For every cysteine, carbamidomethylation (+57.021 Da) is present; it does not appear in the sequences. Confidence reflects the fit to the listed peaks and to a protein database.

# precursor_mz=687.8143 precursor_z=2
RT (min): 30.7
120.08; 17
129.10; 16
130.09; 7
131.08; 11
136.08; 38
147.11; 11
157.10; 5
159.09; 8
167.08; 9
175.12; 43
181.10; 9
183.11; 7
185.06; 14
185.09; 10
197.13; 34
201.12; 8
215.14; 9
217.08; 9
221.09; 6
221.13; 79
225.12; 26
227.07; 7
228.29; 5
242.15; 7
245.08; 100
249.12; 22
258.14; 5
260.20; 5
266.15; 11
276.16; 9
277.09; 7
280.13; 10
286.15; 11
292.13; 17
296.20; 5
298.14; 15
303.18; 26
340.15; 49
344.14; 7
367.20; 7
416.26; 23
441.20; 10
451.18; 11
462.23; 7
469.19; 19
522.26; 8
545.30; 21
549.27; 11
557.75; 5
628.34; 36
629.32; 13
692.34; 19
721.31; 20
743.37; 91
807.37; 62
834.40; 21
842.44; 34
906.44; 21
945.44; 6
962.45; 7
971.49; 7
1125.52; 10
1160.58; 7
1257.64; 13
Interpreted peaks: 743.37 (y6-CH4SO) | 807.37 (y6) | 340.15 (b3) | 175.12 (y1) | 628.34 (y5-CH4SO) | 842.44 (y7-CH4SO) | 197.13 (a2) | 225.12 (b2) | 303.18 (y2) | 416.26 (y3) | 545.30 (y4) | 906.44 (y7) | 692.34 (y5) | 469.19 (b4) | 286.15 (y2-NH3) | 451.18 (b4-H2O) | 441.20 (a4) | 344.14 (internal-DEV)
Top candidate: (-17.03)-QIDEVDM(+15.99)ELQR
Probability correct: 99%
PTMs: cyclisation to pyroglutamate on the N-terminus and oxidation on M7 | Chemical formula: C56H91N15O23S | Monoisotopic mass: 1373.6133 Da | Precursor mass error: +0.5 ppm | Intensity explained: 46% | Backbone bonds with an ion: 9 of 10 | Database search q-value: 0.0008 | Observed mass: 1373.614 Da
Apparently also in the isolation window: TFYQIGDSWEK (2+, m/z 687.32): 147.11 (y1) | 249.12 (b2) | 276.16 (y2) | 462.23 (y3) | 549.27 (y4) | 721.31 (y6) | 834.40 (y7) | 962.45 (y8) | 1125.52 (y9)

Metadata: The digesting enzyme was trypsin. The spectra were recorded on Q Exactive.